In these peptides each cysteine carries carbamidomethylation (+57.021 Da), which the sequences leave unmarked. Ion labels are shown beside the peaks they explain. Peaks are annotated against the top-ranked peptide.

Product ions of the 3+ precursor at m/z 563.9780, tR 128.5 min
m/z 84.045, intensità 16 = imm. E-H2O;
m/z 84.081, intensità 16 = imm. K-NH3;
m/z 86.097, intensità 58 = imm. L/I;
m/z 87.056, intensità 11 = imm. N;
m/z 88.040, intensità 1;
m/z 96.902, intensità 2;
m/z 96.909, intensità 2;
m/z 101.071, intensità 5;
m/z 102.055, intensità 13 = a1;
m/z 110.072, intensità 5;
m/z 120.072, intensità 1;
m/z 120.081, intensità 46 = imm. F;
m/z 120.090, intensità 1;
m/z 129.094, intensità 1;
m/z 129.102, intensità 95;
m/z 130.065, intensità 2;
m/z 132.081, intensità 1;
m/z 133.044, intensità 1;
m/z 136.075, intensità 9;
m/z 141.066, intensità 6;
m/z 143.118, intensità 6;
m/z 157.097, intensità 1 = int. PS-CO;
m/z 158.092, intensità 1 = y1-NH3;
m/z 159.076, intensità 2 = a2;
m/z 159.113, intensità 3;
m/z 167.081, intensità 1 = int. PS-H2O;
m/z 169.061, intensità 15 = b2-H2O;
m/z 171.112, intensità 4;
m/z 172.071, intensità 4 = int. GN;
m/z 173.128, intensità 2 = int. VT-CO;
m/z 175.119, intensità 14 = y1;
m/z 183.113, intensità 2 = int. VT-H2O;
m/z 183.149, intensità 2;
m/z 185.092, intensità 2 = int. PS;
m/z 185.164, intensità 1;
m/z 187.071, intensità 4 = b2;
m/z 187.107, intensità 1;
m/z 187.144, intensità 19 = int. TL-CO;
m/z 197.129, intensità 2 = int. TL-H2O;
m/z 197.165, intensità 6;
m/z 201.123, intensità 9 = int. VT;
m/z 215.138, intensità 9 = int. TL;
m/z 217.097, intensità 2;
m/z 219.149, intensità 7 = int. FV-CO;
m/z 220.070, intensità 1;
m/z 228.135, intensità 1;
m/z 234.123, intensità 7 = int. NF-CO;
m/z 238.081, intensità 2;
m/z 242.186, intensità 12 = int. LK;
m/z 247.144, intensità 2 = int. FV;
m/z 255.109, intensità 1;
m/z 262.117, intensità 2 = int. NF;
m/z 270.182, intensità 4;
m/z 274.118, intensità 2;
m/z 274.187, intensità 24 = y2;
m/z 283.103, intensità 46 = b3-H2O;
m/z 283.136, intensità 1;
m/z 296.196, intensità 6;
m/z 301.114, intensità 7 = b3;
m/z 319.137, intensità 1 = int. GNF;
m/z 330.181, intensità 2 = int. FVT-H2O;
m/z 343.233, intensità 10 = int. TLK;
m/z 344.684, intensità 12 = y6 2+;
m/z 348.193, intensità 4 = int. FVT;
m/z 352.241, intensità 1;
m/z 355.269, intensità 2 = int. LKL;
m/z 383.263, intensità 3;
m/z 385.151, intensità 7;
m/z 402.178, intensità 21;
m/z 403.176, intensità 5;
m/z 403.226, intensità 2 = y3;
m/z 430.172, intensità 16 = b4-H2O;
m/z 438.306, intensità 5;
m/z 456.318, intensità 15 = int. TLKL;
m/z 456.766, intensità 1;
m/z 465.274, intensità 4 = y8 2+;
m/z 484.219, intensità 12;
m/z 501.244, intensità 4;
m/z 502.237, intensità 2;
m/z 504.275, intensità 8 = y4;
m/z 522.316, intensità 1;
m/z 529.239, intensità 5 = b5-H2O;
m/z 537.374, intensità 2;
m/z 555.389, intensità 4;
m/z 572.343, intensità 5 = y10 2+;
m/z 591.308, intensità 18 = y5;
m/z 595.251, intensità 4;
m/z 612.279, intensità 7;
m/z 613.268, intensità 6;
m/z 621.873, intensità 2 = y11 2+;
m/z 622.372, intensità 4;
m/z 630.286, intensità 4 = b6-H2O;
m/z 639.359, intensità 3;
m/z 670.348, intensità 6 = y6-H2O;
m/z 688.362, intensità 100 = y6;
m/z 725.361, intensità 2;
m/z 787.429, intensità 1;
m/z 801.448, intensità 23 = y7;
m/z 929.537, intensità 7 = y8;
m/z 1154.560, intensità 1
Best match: EGNFVTLKLPSTEVR (confident)
Molecular formula: C75H124N20O24; Monoisotopic mass: 1688.9097 Da; Precursor error: +1.4 ppm; Share of listed intensity explained: 69%; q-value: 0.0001; Observed mass: 1688.912 Da; Order not shown by the fragments: E1-G2, T6-L7

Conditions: Experimental condition: organism: cyanobacterial consortium (Candidatus Phormidium alkaliphilum with heterotrophic bacteria); material: cell pellet; treatment: 13C-bicarbonate (2% 13C); setting: stirred photobioreactor, 16:8 h light:dark. The protease used was trypsin. Data were collected with HCD fragmentation on Q Exactive.